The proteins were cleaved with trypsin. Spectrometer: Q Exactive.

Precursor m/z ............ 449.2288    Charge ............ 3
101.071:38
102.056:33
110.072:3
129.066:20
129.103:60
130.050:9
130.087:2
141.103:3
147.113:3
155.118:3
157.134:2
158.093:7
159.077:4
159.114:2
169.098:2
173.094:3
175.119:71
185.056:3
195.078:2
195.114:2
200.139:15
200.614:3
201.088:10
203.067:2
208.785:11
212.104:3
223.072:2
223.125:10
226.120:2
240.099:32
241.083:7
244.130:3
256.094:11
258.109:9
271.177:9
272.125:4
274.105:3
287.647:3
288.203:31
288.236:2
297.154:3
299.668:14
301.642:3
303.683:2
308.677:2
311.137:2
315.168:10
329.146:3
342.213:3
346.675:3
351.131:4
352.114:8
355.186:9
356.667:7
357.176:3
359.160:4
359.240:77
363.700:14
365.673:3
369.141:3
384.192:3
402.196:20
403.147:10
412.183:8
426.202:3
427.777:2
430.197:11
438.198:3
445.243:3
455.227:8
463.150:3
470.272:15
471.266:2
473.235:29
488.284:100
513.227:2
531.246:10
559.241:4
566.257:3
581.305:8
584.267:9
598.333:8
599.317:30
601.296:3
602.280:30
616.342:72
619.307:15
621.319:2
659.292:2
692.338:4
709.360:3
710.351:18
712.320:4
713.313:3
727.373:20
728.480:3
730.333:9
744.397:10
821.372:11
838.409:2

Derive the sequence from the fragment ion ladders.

The precursor sits at m/z 449.2288 with charge 3+, so the neutral mass is 1344.665 Da.

In the y series, reading runs from the C-terminus and begins at water plus a proton (19.018):
y1 175.119: +156.101 = R
y2 288.203: +113.084 = L/I
y3 359.240: +71.037 = A
y4 488.284: +129.044 = E
y5 616.342: +128.058 = Q
y6 744.397: +128.055 = Q
Last y ion to whole peptide (MH+): 601.27 = an unresolved gap

Series: b; read from: N-terminus; start: a proton (1.007):
b2 200.139: +199.132 = a gap, perhaps A + K
b3 315.168: +115.029 = D
b4 402.196: +87.028 = S
b5 473.235: +71.039 = A
b6 602.280: +129.045 = E
b7 730.333: +128.053 = Q

So far the sequence reads <gap 199.132>DSAEQQEALR, with masses in place of the unread parts. Any L could be I.

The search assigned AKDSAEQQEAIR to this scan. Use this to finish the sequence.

AK accounts for the 199.132 gap (calc. 199.132).
The peptide's calculated mass is 1344.663 Da.

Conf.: secure, 98%
Ion assignments: Q immonium at 101.071, E immonium at 102.056, y1-NH3+ at 158.093, internal SA at 159.077, internal AE-CO at 173.094, y1+ at 175.119, internal DS-H2O at 185.056, b2+ at 200.139, internal AE at 201.088, internal DS at 203.067, internal EQ-H2O at 240.099, internal KD at 244.130, internal DSA-H2O at 256.094, internal EQ at 258.109, y2-NH3+ at 271.177, internal DSA at 274.105, y2+ at 288.203, b3-H2O+ at 297.154, y5-H2O++ at 299.668, b6++ at 301.642, y5++ at 308.677, internal AEQ-H2O at 311.137, b3+ at 315.168, internal AEQ at 329.146, y3-NH3+ at 342.213, b7-H2O++ at 356.667, y3+ at 359.240, y6-H2O++ at 363.700, b7++ at 365.673, b4-H2O+ at 384.192, b4+ at 402.196, internal DSAE at 403.147, a5+ at 445.243, b5-H2O+ at 455.227, y4-H2O+ at 470.272, b5+ at 473.235, y4+ at 488.284, b6-H2O+ at 584.267, y5-H2O+ at 598.333, y5-NH3+ at 599.317, b6+ at 602.280, y5+ at 616.342, b7-H2O+ at 712.320, b7-NH3+ at 713.313, y6-NH3+ at 727.373, b7+ at 730.333, y6+ at 744.397